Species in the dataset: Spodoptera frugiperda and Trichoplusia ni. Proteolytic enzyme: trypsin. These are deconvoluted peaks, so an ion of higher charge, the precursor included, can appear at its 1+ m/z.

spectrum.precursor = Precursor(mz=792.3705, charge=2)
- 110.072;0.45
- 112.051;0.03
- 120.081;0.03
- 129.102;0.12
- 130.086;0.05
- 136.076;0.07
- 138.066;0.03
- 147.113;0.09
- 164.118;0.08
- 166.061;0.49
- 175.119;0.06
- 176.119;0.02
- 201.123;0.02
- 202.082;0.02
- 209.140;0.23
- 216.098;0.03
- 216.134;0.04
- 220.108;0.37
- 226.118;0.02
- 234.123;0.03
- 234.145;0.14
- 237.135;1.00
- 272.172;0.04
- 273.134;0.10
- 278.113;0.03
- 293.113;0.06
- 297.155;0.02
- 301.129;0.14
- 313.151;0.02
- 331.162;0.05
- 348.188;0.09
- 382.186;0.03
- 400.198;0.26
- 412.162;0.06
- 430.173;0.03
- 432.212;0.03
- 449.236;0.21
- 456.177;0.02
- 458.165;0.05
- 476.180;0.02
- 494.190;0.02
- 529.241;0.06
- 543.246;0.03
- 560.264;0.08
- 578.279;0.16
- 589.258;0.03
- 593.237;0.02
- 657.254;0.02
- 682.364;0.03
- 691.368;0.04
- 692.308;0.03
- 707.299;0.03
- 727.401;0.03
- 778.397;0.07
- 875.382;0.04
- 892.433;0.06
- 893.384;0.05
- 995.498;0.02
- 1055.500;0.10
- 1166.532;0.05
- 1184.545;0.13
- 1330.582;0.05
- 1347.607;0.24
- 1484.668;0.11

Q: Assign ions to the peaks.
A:
237.135	b2
110.072	imm. H
400.198	b3
1347.607	y11
209.140	a2
449.236	y4
578.279	y5
234.145	y2
301.129	int(HY)
1184.545	y10
129.102	y1-H2O
1484.668	y12
273.134	int(HY-CO)
1055.500	y9
348.188	y3
147.113	y1
560.264	y5-H2O
778.397	y7
136.076	imm. Y
412.162	int(HYE-H2O)
529.241	b4
892.433	y8
293.113	int(YE)
130.086	y1-NH3
1330.582	y11-NH3
331.162	y3-NH3
1166.532	y10-H2O
893.384	b7
216.134	y2-H2O
691.368	y6
382.186	b3-H2O
432.212	y4-NH3
430.173	int(HYE)
278.113	int(YN)
216.098	int(TN)
692.308	b5
202.082	int(NS)
593.237	int(HYEY)
201.123	int(SI)
456.177	int(YEY)
494.190	int(EYNS)

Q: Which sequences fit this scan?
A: VHYEYNSIETNSK
Probability: 0.99

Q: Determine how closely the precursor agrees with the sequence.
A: The computed m/z is 792.3705; the error is therefore +0.1 ppm.

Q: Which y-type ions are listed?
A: y1, y2, y3, y4, y5, y6, y7, y8, y9, y10, y11 and y12.

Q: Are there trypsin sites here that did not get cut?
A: Missed sites: 0.